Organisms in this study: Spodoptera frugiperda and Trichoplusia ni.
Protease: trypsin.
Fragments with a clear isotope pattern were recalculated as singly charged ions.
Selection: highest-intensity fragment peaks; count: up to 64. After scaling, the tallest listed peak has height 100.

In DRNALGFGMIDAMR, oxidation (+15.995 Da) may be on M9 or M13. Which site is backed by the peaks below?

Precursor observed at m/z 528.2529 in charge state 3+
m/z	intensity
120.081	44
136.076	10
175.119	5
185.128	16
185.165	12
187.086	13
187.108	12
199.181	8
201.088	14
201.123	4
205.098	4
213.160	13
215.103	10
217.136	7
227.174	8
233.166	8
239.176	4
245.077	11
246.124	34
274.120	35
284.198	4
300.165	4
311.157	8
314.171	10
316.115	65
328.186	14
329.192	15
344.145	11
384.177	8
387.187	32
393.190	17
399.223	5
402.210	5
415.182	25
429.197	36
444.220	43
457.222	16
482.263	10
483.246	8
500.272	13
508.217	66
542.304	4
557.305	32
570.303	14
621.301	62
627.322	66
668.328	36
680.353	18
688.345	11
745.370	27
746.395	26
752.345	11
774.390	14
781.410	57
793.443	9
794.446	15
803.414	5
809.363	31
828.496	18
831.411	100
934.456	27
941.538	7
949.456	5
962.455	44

The ion evidence from y_4 at 508.217, y_5 at 621.301 and b_9 at 962.455 matches a modified M13 and not a modification on M9. Answer: M13 (DRNALGFGMIDAM(+15.99)R).

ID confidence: confident, 99%
Matched peaks: F immonium = 120.081; y_1 = 175.119; y_5 2+ = 311.157; y_3-CH4SO = 329.192; y_3 = 393.190; y_4-CH4SO = 444.220; b_4 = 457.222; y_4 = 508.217; a_5 = 542.304; y_5-CH4SO = 557.305; b_5 = 570.303; y_5 = 621.301; b_6 = 627.322; y_6-CH4SO = 688.345; y_7-CH4SO = 745.370; a_7 = 746.395; y_6 = 752.345; b_7 = 774.390; a_8 = 803.414; y_7 = 809.363; b_8 = 831.411; a_9 = 934.456; y_9-CH4SO = 949.456; b_9 = 962.455